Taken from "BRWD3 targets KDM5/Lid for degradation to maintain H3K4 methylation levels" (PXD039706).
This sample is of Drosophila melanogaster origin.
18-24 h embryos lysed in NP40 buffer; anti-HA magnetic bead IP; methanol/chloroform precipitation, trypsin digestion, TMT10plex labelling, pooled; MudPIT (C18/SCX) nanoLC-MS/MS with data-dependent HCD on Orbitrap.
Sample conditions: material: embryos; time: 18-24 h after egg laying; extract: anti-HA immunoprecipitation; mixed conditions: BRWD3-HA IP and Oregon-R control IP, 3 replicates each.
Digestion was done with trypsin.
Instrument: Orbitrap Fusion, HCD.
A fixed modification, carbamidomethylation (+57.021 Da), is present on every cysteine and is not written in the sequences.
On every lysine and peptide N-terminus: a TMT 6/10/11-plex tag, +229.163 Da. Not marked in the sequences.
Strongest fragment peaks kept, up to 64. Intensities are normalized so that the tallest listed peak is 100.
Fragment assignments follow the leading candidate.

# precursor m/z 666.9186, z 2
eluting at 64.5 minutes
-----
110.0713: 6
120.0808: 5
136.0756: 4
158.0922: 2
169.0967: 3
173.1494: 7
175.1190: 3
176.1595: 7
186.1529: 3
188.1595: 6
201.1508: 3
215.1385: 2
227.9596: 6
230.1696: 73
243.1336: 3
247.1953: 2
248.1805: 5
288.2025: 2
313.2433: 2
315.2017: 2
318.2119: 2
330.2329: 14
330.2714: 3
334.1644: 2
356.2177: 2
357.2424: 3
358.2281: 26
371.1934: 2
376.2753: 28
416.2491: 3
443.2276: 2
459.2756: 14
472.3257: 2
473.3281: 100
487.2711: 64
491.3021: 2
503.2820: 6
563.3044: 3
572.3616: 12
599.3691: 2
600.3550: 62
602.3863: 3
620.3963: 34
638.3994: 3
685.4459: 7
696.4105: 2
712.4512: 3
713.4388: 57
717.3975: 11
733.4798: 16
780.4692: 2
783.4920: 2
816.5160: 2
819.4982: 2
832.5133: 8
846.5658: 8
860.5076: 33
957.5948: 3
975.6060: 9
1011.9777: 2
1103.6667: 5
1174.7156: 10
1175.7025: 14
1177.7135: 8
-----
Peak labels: 120.0808 [imm. F] | 215.1385 [EI-CO internal] | 230.1696 [intact tag] | 243.1336 [EI internal] | 330.2329 [a1+] | 356.2177 [EII internal] | 358.2281 [b1+] | 376.2753 [y1+] | 459.2756 [a2+] | 473.3281 [y2+] | 487.2711 [b2+] | 503.2820 [EIIF internal] | 572.3616 [a3+] | 600.3550 [b3+] | 602.3863 [y3-H2O+] | 620.3963 [y3+] | 685.4459 [a4+] | 696.4105 [b4-NH3+] | 713.4388 [b4+] | 733.4798 [y4+] | 832.5133 [a5+] | 846.5658 [y5+] | 860.5076 [b5+] | 957.5948 [y6-H2O+] | 975.6060 [y6+]
Sequences that fit:
  QEIIFPK (0.99)
PTMs: only the fixed ones
Molecular formula: C58[13C]8H107N11[15N]2O15
Calculated mass: 1331.8219 Da
Precursor error: +0.6 ppm
Bonds covered: 6 of 6
Measured neutral mass: 1331.823 Da